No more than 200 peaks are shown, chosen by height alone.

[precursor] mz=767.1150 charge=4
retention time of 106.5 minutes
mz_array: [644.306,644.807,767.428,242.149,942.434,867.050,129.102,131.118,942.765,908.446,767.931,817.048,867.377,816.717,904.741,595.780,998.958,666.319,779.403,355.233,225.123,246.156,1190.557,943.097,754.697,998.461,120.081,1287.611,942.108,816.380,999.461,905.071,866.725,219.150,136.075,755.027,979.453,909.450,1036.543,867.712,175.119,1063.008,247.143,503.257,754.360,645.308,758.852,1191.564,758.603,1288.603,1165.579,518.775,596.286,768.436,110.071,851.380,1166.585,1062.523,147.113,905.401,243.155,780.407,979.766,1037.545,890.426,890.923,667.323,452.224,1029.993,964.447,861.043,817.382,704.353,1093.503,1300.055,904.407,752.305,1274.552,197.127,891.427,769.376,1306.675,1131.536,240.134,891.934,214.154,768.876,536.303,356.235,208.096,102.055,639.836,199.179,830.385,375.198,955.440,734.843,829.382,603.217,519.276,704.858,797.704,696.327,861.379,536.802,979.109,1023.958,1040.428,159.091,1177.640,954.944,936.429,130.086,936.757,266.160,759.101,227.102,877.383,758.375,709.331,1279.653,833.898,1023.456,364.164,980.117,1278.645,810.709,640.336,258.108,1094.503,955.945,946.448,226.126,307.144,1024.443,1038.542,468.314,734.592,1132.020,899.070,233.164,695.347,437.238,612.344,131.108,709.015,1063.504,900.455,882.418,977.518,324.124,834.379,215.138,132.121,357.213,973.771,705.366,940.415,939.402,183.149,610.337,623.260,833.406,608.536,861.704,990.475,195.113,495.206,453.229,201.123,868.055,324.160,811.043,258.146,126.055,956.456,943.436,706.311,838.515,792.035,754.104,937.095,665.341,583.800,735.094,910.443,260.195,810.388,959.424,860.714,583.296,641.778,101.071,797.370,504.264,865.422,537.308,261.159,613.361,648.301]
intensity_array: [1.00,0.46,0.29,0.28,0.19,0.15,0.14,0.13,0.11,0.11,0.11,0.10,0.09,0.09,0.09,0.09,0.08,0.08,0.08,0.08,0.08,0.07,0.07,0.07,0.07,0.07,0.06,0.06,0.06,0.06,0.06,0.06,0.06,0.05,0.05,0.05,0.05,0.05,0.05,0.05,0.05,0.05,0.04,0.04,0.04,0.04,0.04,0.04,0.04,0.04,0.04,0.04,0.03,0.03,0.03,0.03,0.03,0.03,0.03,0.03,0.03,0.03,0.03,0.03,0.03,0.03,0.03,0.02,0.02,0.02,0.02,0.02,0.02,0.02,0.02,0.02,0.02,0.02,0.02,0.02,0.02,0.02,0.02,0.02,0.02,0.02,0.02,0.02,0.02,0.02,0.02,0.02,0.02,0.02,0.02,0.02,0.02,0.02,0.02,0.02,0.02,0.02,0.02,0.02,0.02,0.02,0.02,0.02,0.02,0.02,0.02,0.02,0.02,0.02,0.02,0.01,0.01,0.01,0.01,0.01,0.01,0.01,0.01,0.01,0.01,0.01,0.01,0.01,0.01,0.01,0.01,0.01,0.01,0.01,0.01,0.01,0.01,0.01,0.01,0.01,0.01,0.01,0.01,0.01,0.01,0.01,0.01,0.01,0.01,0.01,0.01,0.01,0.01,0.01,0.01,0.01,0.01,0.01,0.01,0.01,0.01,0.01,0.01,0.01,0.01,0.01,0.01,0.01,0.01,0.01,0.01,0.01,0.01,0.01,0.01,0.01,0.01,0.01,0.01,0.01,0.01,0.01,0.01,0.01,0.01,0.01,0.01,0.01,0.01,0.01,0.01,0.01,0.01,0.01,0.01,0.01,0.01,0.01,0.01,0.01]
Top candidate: LQLLC[+47.9847]GEHKSENEEELEKELYQEAR (confidence 85%) / anything else (confidence 15%)
Modified residues: trioxidation on C5
Theoretical neutral mass: 3064.4295 Da
Precursor error: +0.4 ppm
Explained intensity: 35%
Cleavages seen: 23 of 24
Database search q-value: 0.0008
Source protein: Metaxin-1 (Mtx1, P47802)
Protein positions: 151-175
Taxon: Mus musculus
Stretches of unproven order: L1-Q2
Peak labels: Q immonium 101.071, E immonium 102.055, H immonium 110.071, Y immonium 136.075, y1 175.119, a2 214.154, b2-NH3 225.123, b2-NH3 M+1 226.126, b2 242.149, b2 M+1 243.155, y2 246.156, b3 355.233, b3 M+1 356.235, y3 375.198, internal-GEHK 452.224, internal-GEHK M+1 453.229, b4 468.314, y4 503.257, y4 M+1 504.264, y8++ 518.775, y8++ M+1 519.276, y9++ 583.296, y9++ M+1 583.800, y10++ 639.836, y10++ M+1 640.336, y5 666.319, y5 M+1 667.323, y11-H2O++ 695.347, y11++ 704.353, y11++ M+1 704.858, y11++ M+2 705.366, y18+++ 754.360, y18+++ M+1 754.697, y18+++ M+2 755.027, y12++ 768.876, y12++ M+1 769.376, y6 779.403, y6 M+1 780.407, y19+++ 797.370, y19+++ M+1 797.704, y20+++ 816.380, y20+++ M+1 816.717, y20+++ M+2 817.048, y20+++ M+3 817.382, y13++ 833.406, y14++ 890.426, y14++ M+1 890.923, y14++ M+2 891.427, y14++ M+3 891.934, y22+++ 904.407, y7 908.446, y7 M+1 909.450, y23+++ 942.108, b8 942.434, b8 M+1 943.436, y15++ 954.944, y15++ M+1 955.440, y15++ M+2 955.945, b24+++ 964.447, y16++ 998.461, y16++ M+1 998.958, y16++ M+2 999.461, y8 1036.543, y8 M+1 1037.545, y8 M+2 1038.542, y9 1165.579, y9 M+1 1166.585

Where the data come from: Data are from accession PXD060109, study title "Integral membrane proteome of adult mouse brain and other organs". The sample was prepared from Mus musculus. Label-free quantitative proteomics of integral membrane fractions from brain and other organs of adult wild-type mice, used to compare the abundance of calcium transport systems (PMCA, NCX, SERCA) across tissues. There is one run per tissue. Sample conditions: genotype: wild type; material: forebrain; extract: integral membrane fraction (carbonate-extracted); time: adult. Peptides were produced with trypsin as the protease.